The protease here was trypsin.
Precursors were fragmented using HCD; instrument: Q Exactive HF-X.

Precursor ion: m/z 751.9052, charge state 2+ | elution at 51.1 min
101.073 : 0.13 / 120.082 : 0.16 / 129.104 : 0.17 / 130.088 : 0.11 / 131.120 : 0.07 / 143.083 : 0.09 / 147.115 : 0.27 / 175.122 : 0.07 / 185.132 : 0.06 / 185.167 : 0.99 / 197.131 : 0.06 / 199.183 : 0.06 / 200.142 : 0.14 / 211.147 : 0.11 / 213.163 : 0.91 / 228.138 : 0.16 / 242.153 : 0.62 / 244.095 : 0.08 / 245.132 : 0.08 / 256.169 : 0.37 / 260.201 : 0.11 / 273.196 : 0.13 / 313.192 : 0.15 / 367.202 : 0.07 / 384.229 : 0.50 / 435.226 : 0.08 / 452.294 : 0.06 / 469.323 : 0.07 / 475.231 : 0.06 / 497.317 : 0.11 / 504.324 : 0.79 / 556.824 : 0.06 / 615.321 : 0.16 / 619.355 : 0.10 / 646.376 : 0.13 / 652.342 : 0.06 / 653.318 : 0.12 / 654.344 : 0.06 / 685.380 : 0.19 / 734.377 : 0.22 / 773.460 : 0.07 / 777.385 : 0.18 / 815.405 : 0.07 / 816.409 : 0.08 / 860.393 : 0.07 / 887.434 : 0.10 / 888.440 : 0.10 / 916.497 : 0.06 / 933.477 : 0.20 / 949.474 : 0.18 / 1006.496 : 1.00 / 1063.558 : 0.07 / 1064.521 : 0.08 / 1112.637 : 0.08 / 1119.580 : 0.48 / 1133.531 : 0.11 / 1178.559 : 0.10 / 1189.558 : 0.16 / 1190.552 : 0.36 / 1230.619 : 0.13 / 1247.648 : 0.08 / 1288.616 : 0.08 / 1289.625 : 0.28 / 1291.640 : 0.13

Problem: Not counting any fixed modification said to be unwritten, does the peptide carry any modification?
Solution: No, there is none to report.

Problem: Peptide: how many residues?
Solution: Length: 14 residues.

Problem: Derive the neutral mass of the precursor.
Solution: It comes to 1501.796 Da, via (m/z − 1.00728) × 2.

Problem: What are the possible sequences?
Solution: AAIQIGSQDDPFIK
Confidence in the match: 0.99

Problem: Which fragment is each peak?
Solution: {"y1": 147.115, "y2": 260.201, "y4": 504.324, "y5": 619.355, "y6": 734.377, "y8": 949.474, "y9": 1006.496, "y10": 1119.580, "y11": 1247.648, "b2": 143.083, "b3": 256.169, "b4": 384.229, "b5": 497.317, "y1-18": 129.104, "y1-17": 130.088, "y11-17": 1230.619, "y11-18^2+": 615.321, "b4-17": 367.202, "a5": 469.323, "int. AI": 185.132, "int. IQ": 242.153, "int. QD": 244.095, "int. PF": 245.132, "int. AIQ": 313.192, "Q immonium": 101.073, "F immonium": 120.082}

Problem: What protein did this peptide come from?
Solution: Aldehyde-alcohol dehydrogenase (adhE, A0AB35G039, Leuconostoc gelidum), residues 394 to 407.

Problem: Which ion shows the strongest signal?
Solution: The annotation at m/z 1006.496 is y9, which stands for the last 9 residues (GSQDDPFIK), charge 1+.